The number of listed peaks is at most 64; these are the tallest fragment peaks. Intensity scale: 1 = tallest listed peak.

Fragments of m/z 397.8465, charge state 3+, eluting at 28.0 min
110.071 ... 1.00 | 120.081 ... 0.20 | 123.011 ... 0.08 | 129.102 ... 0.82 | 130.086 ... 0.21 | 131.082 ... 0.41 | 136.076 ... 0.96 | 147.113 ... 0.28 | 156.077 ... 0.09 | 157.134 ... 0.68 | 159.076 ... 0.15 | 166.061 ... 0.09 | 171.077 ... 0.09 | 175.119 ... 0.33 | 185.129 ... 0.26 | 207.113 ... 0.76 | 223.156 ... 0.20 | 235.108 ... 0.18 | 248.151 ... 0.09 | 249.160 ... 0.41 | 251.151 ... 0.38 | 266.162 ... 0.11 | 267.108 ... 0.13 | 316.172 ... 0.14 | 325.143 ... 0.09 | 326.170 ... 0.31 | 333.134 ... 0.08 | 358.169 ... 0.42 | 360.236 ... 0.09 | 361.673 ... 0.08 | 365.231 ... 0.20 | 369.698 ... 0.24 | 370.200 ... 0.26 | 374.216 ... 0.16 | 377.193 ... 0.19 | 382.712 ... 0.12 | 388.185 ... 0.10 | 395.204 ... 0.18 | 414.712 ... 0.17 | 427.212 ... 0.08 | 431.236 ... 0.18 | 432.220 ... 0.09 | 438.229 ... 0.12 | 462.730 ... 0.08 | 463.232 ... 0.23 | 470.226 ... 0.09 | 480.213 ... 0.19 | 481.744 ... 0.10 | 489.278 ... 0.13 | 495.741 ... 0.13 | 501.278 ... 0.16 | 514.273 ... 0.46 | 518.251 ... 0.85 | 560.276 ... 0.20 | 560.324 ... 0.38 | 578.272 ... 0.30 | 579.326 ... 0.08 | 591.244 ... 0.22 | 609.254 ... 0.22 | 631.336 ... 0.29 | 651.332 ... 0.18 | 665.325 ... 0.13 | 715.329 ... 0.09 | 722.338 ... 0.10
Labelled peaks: y1 +R (175.119), y3 +AQ (374.216), y5 +GM(+15.99) (578.272), y6 +H (715.329), y6^2 (358.169), y7^2 +I (414.712), y5-CH4SO (514.273), y6-CH4SO (651.332), y6-CH4SO^2 (326.170), y7-CH4SO^2 (382.712), y8-H2O^2 (470.226), b2-CH4SO (171.077), imm(H) (110.071)
Suggested sequence: M(+15.99)SEIHGM(+15.99)AQR - 99%
Modified residues: oxidation on M1 and oxidation on M7
Calculated monoisotopic mass: 1190.5172 Da
Mass error: +0.4 ppm
Backbone bonds with an ion: 5 of 9
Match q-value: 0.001
Precursor neutral mass: 1190.518 Da

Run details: Cleavage enzyme: trypsin. Fragmentation: HCD; instrument: Orbitrap Exploris 480.